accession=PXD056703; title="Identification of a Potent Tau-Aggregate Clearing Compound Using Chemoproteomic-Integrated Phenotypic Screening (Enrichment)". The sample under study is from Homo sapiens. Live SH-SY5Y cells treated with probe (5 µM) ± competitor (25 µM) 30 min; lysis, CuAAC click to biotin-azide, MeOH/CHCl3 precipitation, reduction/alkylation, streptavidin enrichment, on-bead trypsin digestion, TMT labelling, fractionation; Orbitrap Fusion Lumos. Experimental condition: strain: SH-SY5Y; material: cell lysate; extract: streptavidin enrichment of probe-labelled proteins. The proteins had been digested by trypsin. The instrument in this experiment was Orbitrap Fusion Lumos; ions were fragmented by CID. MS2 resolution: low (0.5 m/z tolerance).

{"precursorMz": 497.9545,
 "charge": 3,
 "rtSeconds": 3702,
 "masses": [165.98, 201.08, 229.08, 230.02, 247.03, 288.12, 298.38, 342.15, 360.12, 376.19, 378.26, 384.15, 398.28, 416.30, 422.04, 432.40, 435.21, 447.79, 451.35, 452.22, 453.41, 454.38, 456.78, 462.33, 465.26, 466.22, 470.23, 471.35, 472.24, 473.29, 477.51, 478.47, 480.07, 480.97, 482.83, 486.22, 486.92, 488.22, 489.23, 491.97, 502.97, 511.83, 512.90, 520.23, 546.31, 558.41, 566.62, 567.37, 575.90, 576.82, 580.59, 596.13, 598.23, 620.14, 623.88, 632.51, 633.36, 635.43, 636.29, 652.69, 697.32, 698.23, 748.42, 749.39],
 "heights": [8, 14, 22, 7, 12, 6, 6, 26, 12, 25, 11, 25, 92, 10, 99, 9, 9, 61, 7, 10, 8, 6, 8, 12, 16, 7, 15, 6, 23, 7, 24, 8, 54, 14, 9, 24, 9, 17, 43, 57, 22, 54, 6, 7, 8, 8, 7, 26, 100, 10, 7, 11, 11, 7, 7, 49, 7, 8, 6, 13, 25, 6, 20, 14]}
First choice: DLLQQVPNAHK[TMT6plex]
ID confidence: confident, 99%
Precursor error: +0.6 ppm; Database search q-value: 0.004; Protein: Kinesin-like protein KIF21A (KIF21A, Q7Z4S6); Protein positions: 1574-1584; Measured neutral mass: 1490.842 Da
Interpreted peaks: y1+ 376.19, y5++ 398.28, y6++ 447.79, y7++ 511.83, y8++ 575.90, y9++ 632.51, y9+++ 422.04, b2+ 229.08, b3+ 342.15, b4+ 470.23, b5+ 598.23, b6+ 697.32, b4-H2O+ 452.22, a2+ 201.08, prec-H2O+++ 491.97, b4+ 13C 471.35